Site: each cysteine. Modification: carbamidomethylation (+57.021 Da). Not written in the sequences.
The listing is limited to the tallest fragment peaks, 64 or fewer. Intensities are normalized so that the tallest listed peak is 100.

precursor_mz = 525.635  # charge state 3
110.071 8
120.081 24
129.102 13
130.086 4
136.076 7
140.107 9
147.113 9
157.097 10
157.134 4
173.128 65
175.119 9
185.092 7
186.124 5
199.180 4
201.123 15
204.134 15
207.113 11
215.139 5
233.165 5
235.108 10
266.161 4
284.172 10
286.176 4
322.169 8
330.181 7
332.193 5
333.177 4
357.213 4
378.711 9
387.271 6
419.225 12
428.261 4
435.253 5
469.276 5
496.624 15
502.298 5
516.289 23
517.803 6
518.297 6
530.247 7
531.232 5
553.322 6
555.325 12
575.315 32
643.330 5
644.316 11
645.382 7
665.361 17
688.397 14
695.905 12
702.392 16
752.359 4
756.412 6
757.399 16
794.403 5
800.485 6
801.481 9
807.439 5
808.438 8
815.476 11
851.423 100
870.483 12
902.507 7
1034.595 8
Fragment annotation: 757.399 = b7-H2O | 496.624 = y13+++ | 204.134 = y2 | 129.102 = y1-H2O | 695.905 = y12++ | 870.483 = b8-H2O | 157.097 = a2 | 147.113 = y1 | 1034.595 = y9 | 110.071 = Imm-H | 645.382 = y11++ | 185.092 = b2 | 517.803 = y9++ | 800.485 = y7 | 553.322 = y10++ | 469.276 = y8++ | 186.124 = y2-H2O | 130.086 = y1-NH3 | 333.177 = y3
Hits:
  SPTK[Propionyl]APHLQLIEGK (confidence 90%)
Modifications: propionylation on K4; Calculated mass: 1573.8828 Da; Matched intensity: 23%; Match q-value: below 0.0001; Protein: Band 4.1-like protein 2 (EPB41L2, O43491); Protein positions: 598-611; Protein's organism: Homo sapiens; Observed mass: 1573.883 Da; Order not shown by the fragments: L8-I11
Probably mixed in: QPQGHLLLIGVSGAGK, 3+, precursor 525.64. Ions: 332.193 = y4 | 419.225 = y5 | 518.297 = y6 | 575.315 = y7 | 688.397 = y8 | 801.481 = y9

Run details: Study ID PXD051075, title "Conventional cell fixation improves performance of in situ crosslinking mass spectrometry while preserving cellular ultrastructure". The study covers Escherichia coli and Homo sapiens. Recorded for this sample: strain: A549; material: cells; treatment: no fixation; dose: 1 mM labeling reagent; time: 30 min labeling; medium: Ham's F-12K with 10% FBS. The protease here was trypsin. Instrument and fragmentation method: Orbitrap Eclipse, HCD.